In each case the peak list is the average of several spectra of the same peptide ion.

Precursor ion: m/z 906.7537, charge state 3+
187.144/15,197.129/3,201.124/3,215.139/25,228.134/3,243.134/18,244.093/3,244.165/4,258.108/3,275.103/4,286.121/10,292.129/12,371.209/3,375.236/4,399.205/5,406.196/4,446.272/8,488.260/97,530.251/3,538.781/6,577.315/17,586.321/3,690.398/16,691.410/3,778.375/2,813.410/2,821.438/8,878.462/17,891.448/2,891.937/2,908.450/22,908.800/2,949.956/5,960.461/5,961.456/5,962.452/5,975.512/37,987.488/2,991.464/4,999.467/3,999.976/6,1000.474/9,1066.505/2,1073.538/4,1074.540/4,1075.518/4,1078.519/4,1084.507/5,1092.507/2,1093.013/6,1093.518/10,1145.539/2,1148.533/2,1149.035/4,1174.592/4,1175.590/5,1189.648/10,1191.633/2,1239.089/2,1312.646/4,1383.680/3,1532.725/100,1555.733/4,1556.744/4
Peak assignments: y9 = 961.456 | y10 +I = 1074.540 | y11 +T = 1175.590 | y12 +H = 1312.646 | y13 +A = 1383.680 | y15 +GD = 1555.733 | y15^2 = 778.375 | y17^2 +NI = 891.937 | y19^2 +TN(deam) = 999.976 | y20^2 +W = 1093.013 | b2 +LE = 243.134 | b3 +Y = 406.196 | y19-17^2 = 991.464 | y20-17^2 = 1084.507 | y21-17^2 = 1148.533 | b9-18 = 1145.539 | b17-17^2 = 949.956 | a2 = 215.139 | y9+i = 962.452 | y19^2+i = 1000.474 | y20^2+i = 1093.518 | y21-17^2+i = 1149.035 | y15+i = 1556.744
Matches:
1) LEYQWTN(deam)NIGDAHTIGTRPDN(deam)GML, favoured, 75%
2) LEYQWTNN(deam)IGDAHTIGTRPDN(deam)GML, outside chance, 15%
The fragments leave the site open.
Source protein: Outer membrane protein A (ompA, P0A910)
Protein positions: 160-183

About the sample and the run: The sample was taken from Escherichia coli. Fragmentation was done with HCD.